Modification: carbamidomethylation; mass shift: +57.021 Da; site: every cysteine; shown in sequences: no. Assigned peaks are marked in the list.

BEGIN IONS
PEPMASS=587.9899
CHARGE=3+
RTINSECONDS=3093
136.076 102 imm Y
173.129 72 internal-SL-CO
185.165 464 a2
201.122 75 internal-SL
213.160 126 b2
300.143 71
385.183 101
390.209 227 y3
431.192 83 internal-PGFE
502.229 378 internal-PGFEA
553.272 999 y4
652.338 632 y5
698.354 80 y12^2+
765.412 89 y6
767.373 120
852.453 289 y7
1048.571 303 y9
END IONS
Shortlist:
1) LVPGFEAPVSLVYSQR (confidence 99%)
Mods: none | Chemical formula: C82H128N20O23 | Theoretical neutral mass: 1760.9461 Da | Share of listed intensity explained: 93% | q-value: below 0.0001 | Measured neutral mass: 1760.948 Da

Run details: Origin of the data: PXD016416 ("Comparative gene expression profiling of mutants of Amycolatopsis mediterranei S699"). Derived from Amycolatopsis mediterranei S699. Experimental condition: material: cells. Enzymatic digestion was performed using trypsin. Which instrument? Q Exactive.